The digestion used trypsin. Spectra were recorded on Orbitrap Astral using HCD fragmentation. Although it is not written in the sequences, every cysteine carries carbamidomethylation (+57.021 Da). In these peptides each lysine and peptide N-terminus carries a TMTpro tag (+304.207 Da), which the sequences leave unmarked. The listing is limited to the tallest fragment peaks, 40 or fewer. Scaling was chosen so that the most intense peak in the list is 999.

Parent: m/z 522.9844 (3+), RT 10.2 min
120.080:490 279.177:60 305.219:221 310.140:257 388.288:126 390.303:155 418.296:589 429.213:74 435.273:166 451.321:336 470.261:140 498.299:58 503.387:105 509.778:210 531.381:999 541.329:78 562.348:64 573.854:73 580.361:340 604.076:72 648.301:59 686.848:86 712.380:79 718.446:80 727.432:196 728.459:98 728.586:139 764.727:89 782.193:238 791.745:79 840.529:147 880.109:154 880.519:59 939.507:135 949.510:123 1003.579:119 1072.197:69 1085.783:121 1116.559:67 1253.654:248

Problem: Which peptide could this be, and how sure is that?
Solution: LLPPDFEK [0.99]

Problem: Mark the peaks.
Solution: 120.080 immonium F, 310.140 int. PPD, 390.303 a1, 418.296 b1, 451.321 y1, 470.261 y5^2, 503.387 a2, 509.778 y6-18^2, 531.381 b2, 562.348 y2-18, 580.361 y2, 727.432 y3, 840.529 b5, 939.507 y5